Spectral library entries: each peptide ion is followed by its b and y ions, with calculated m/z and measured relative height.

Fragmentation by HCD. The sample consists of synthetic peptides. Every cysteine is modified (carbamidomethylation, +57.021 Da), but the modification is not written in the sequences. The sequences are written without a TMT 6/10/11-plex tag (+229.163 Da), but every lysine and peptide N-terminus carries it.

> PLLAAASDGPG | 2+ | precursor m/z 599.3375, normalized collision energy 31
173.0921	100	y2
230.1135	32	y3
345.1405	4	y4
432.1725	4	y5
440.3070	8	b2
553.3911	16	b3
624.4282	27	b4
695.4653	39	b5
766.5024	40	b6
853.5345	15	b7
968.5614	37	b8
1025.5829	48	b9

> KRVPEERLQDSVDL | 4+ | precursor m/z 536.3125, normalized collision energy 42
132.1019	35	y1
247.1288	18	y2
248.5146	2	b2³⁺
294.2177	2	b1²⁺
356.9025	2	b5³⁺
372.2682	11	b2²⁺
399.9167	2	b6³⁺
421.8025	2	b3²⁺
451.9504	7	b7³⁺
489.6451	6	b8³⁺
532.3313	9	b9³⁺
534.8502	10	b5²⁺
570.6736	100	b10³⁺
587.4281	1	b1
599.3714	10	b6²⁺
599.6843	21	b11³⁺
632.7071	3	b12³⁺
671.0494	13	b13³⁺
733.9640	2	b8²⁺
855.5068	3	b10²⁺
899.0228	1	b11²⁺

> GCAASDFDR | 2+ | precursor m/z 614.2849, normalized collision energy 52
175.1190	100	y1
287.1917	14	b1
290.1459	5	y2
437.2143	26	y3
447.2223	36	b2
518.2595	26	b3
552.2413	2	y4
589.2966	11	b4
639.2733	1	y5
676.3286	3	b5
710.3104	1	y6
781.3475	2	y7
791.3555	9	b6

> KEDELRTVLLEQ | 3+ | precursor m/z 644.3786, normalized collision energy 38
147.0764	100	y1
276.1190	10	y2
294.2177	8	b1²⁺
358.7390	13	b2²⁺
389.2031	3	y3
416.2525	81	b3²⁺
480.7737	21	b4²⁺
537.3158	9	b5²⁺
587.4281	3	b1
601.3555	12	y5
615.3663	10	b6²⁺
665.8902	10	b7²⁺
715.4244	44	b8²⁺
771.9664	75	b9²⁺
828.5084	39	b10²⁺
831.4976	12	b3
858.5043	2	y7
893.0297	34	b11²⁺
960.5402	4	b4
971.5884	8	y8
1100.6310	12	y9
1215.6580	3	y10
1344.7006	3	y11

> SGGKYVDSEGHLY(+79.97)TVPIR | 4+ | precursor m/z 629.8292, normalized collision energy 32
175.1190	34	y1
385.2558	29	y3
471.2464	25	y7²⁺
484.3242	8	y4
525.9438	58	b11³⁺
539.7759	18	y8²⁺
563.6384	18	b12³⁺
568.2866	37	y9²⁺
583.3345	56	b7²⁺
585.3719	21	y5
626.8505	9	b8²⁺
644.6483	42	b13³⁺
676.3239	31	y11²⁺
678.3309	16	b14³⁺
691.3718	42	b9²⁺
711.3537	10	b15³⁺
719.8826	100	b10²⁺
788.4120	42	b11²⁺
828.4016	41	y6
941.4856	31	y7

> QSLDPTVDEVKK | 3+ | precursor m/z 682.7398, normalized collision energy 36
358.2288	14	b1
376.2757	18	y1
416.8047	7	y3²⁺
445.2608	10	b2
481.3260	41	y4²⁺
538.8394	3	y5²⁺
558.3448	8	b3
588.3737	2	y6²⁺
673.3718	81	b4
687.4238	100	y8²⁺
733.5336	6	y2
744.9373	9	y9²⁺
801.4794	3	y10²⁺
835.9719	4	b11²⁺
844.9954	15	y11²⁺
1076.6716	6	y5
1085.5676	9	b8
1373.8405	7	y8
1488.8674	2	y9

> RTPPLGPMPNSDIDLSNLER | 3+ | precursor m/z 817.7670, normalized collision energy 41
175.1190	63	y1
292.6895	6	b3²⁺
304.1616	7	y2
341.2159	35	b4²⁺
386.2713	28	b1
397.7579	13	b5²⁺
417.2456	8	y3
426.2687	68	b6²⁺
474.7950	91	b7²⁺
487.3190	9	b2
531.2885	11	y4
540.3153	23	b8²⁺
618.3206	28	y5
645.8632	8	b10²⁺
681.4245	6	b4
689.3792	4	b11²⁺
731.4046	100	y6
746.8926	30	b12²⁺
794.5086	10	b5
829.3961	7	y15²⁺
846.4316	33	y7
851.5300	56	b6
860.9481	19	b14²⁺
959.5156	39	y8
1074.5426	9	y9
1079.6233	10	b8
1161.5746	15	y10
1275.6176	14	y11
1372.6703	21	y12

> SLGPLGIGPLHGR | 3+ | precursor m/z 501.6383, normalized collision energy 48
175.1190	11	y1
185.1033	4	y3²⁺
232.1404	11	y2
290.1717	2	y5²⁺
317.2022	23	b1
318.6824	2	y6²⁺
369.1993	17	y3
430.2863	22	b2
482.2834	10	y4
487.3078	100	b3
579.3362	8	y5
584.3605	4	b4
636.3576	14	y6
697.4446	8	b5
749.4417	1	y7
754.4661	9	b6
806.4631	4	y8

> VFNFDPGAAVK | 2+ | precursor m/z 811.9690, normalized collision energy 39
329.2386	37	b1
376.2757	40	y1
386.2499	2	y6²⁺
475.3441	16	y2
476.3070	14	b2
546.3813	16	y3
590.3500	19	b3
617.4184	8	y4
674.4398	6	y5
737.4184	7	b4
771.4926	100	y6
852.4453	75	b5
886.5195	3	y7
1006.5195	6	b7
1033.5880	2	y8
1077.5566	5	b8
1147.6309	3	y9
1148.5938	6	b9
1247.6622	2	b10
1294.6993	4	y10

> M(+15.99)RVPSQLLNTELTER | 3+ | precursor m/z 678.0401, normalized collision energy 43
175.1190	100	y1
267.1570	7	b2²⁺
304.1616	10	y2
405.2092	13	y3
408.7336	2	b5²⁺
472.7629	6	b6²⁺
518.2933	34	y4
529.3049	4	b7²⁺
533.3067	1	b2
585.8469	3	b8²⁺
642.8684	3	b9²⁺
647.3359	8	y5
693.3923	2	b10²⁺
748.3835	15	y6
750.4069	1	y13²⁺
828.4574	8	y14²⁺
862.4265	24	y7
975.5106	17	y8
1088.5946	7	y9
1216.6532	2	y10
1303.6852	2	y11
1400.7380	8	y12
1499.8064	1	y13

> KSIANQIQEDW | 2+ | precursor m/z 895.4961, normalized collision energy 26
205.0972	4	y1
320.1241	3	y2
486.8158	2	b5²⁺
550.8450	21	b6²⁺
577.2253	7	y4
587.4281	4	b1
607.3871	24	b7²⁺
671.4164	42	b8²⁺
690.3093	2	y5
735.9377	41	b9²⁺
787.5442	5	b3
793.4511	100	b10²⁺
858.5813	4	b4
972.6243	7	b5
1100.6829	11	b6
1213.7668	19	b7
1341.8254	5	b8

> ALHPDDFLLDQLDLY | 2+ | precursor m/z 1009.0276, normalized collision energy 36
182.0812	2	y1
295.1652	3	y2
301.2073	7	b1
414.2914	22	b2
513.2663	100	b7²⁺
551.3503	56	b3
569.8083	53	b8²⁺
626.3504	10	b9²⁺
683.8638	34	b10²⁺
747.8931	7	b11²⁺
763.4300	4	b5
861.9487	2	b13²⁺
878.4570	10	b6
879.4458	2	y7
1025.5254	6	b7
1138.6094	6	b8
1139.5983	2	y9
1251.6935	2	b9
1366.7205	3	b10